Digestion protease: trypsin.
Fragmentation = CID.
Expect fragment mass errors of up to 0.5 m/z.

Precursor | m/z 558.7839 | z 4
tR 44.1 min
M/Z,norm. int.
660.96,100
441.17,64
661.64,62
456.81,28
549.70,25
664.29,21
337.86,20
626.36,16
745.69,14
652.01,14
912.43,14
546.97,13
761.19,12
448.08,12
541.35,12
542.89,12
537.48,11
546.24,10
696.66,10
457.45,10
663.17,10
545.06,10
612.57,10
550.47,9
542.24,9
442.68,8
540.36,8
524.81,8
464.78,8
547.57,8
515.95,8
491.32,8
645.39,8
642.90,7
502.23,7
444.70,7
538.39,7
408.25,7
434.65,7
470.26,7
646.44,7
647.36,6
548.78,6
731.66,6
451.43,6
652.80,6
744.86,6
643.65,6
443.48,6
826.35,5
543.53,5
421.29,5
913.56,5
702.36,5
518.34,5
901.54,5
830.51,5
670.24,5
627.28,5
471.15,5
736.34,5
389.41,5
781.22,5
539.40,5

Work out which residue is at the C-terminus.
Arginine (R).

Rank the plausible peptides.
NQKVIEEAPSTFVDPDMRR (prob. 0.99)

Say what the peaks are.
| m/z | ion |
|---|---|
| 337.86 | y(5)²⁺ |
| 612.57 | y(10)²⁺ |
| 660.96 | y(11)²⁺ |
| 441.17 | y(11)³⁺ |
| 696.66 | y(12)²⁺ |
| 464.78 | y(12)³⁺ |
| 761.19 | y(13)²⁺ |
| 470.26 | b(4) |
| 912.43 | b(8) |
| 456.81 | b(8)²⁺ |
| 913.56 | b(8) iso1 |

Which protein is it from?
Propionyl-CoA carboxylase alpha chain, mitochondrial (A0A8W8IXM5), residues 289 to 307; it is shared, with other genes numbering 2.

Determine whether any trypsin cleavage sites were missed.
Missed after K3 and R18; count 2.

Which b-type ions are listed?
b4 and b8.